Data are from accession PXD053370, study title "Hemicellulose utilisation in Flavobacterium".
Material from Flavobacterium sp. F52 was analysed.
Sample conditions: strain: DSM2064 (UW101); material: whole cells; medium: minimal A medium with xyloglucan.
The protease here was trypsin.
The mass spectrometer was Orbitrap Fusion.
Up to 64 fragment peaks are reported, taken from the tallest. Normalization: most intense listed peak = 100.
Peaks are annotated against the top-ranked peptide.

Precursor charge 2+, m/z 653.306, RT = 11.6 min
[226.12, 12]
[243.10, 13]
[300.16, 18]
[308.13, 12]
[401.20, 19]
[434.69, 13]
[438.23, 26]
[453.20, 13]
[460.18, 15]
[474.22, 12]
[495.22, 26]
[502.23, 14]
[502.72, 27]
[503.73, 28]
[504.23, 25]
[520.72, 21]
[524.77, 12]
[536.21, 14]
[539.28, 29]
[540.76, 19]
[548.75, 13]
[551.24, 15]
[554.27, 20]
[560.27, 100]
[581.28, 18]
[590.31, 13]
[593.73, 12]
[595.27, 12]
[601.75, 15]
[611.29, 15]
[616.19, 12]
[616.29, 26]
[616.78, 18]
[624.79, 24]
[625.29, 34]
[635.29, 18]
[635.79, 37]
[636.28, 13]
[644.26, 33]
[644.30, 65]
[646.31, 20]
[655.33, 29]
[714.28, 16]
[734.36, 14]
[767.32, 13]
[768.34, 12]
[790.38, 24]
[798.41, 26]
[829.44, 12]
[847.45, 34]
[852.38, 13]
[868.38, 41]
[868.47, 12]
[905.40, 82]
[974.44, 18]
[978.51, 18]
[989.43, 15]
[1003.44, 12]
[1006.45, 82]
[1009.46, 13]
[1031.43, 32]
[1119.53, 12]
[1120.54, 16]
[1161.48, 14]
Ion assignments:
438.23,y3
539.28,y4
790.38,y6
905.40,y7
453.20,y7++
1006.45,y8
503.73,y8++
1119.53,y9
560.27,y9++
624.79,y10++
300.16,b3
401.20,b4
767.32,b7
868.38,b8
434.69,b8++
1031.43,b9
989.43,y8-NH3
495.22,y8-NH3++
1003.44,a9
644.30,p-H2O++
625.29,y10++ isotope
1120.54,y9 isotope
Likeliest peptide: GEITDHNTYQK
Estimated probability: 99%
Next best: none
Modifications: none | Elemental formula: C55H84N16O21 | Bond coverage: 8 of 10 | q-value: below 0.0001